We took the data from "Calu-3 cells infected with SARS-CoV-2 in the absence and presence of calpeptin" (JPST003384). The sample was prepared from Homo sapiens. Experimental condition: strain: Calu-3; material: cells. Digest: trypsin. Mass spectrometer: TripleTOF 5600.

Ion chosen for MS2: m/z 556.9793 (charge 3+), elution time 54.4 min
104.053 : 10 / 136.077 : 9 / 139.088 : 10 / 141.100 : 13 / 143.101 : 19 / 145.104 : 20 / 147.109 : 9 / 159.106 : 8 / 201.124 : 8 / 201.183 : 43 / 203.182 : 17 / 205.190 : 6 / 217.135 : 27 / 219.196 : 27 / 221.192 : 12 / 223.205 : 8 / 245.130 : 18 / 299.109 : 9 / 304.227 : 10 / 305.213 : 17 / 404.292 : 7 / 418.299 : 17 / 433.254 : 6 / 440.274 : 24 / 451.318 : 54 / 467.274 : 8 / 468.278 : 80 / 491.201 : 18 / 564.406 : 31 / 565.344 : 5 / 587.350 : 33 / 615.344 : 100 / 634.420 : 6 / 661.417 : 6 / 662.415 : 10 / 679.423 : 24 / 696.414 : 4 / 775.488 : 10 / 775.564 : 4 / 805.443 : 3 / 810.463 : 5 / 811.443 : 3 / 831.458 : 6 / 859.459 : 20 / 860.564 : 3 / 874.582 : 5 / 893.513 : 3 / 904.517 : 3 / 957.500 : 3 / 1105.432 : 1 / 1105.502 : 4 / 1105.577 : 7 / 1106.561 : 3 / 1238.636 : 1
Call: [iTRAQ8plex]-YFPFMDLK[iTRAQ8plex] (confidence 0.99)
Modifications: an iTRAQ 8-plex tag on the N-terminus and an iTRAQ 8-plex tag on K8
Chemical formula: C67[13C]14H121N15[15N]2O18S
Monoisotopic mass: 1667.9207 Da
Precursor mass error: -2.7 ppm
Matched intensity: 58%
From protein: Nuclear pore membrane glycoprotein 210 (NUP210, Q8TEM1)
Protein positions: 1013-1020
Organism: Homo sapiens
Fragment assignments: 104.053 -> immonium M | 136.077 -> immonium Y | 217.135 -> internal FP-CO | 245.130 -> internal FP | 305.213 -> intact tag | 440.274 -> a(1) | 451.318 -> y(1) | 468.278 -> b(1) | 564.406 -> y(2) | 587.350 -> a(2) | 615.344 -> b(2) | 661.417 -> y(3)-H2O | 662.415 -> y(3)-NH3 | 679.423 -> y(3) | 810.463 -> y(4) | 859.459 -> b(4)